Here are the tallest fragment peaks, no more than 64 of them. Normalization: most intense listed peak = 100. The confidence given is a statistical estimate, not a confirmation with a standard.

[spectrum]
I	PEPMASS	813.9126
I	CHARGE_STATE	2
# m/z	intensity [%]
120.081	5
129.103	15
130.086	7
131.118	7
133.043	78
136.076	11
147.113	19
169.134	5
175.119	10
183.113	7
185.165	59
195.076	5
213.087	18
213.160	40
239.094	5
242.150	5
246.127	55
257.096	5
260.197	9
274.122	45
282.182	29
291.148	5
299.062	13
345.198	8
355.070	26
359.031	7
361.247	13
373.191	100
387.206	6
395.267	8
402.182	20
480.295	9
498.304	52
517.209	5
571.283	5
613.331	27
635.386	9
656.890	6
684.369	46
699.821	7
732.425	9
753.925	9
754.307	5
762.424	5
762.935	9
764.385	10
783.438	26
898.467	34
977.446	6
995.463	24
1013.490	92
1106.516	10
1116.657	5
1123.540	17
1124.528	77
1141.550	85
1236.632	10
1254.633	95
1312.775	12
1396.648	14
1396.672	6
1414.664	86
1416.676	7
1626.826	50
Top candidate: VLC[Carbamidomethyl]LQDDVADHTLK (prob. 99%)
Modified residues: carbamidomethylation on C3
Observed mass: 1625.811 Da
Residues whose order the peaks leave open: none
Fragment assignments: 373.191 b3; 1254.633 y11; 1013.490 y9; 1414.664 y12; 1141.550 y10; 133.043 imm(C(cam)); 1124.528 y10-NH3; 185.165 a2; 246.127 int LC[Carbamidomethyl]-CO; 498.304 y4; 1626.826 p; 684.369 y6; 274.122 int LC[Carbamidomethyl]; 213.160 b2; 898.467 y8; 613.331 y5; 783.438 y7; 402.182 int C[Carbamidomethyl]LQ; 147.113 y1; 1123.540 y10-H2O; 129.103 y1-H2O; 1396.648 y12-H2O; 361.247 y3; 1236.632 y11-H2O; 764.385 y13^2; 260.197 y2; 480.295 y4-H2O; 345.198 a3; 130.086 y1-NH3; 387.206 int LC[Carbamidomethyl]L; 242.150 int LQ; 517.209 int C[Carbamidomethyl]LQD; 571.283 y10^2

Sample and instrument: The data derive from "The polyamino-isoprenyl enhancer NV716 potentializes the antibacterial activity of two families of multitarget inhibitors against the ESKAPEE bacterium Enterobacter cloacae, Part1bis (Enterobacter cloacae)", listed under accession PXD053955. Organism: Enterobacter cloacae. Experimental condition: strain: ATCC 23355; material: cell lysate; extract: streptavidin enrichment of click-labelled proteins. Digestion of the proteins employed trypsin. Tandem mass spectra were obtained on Q Exactive Plus. Fragment peaks have been charge-reduced to 1+ wherever their charge could be determined.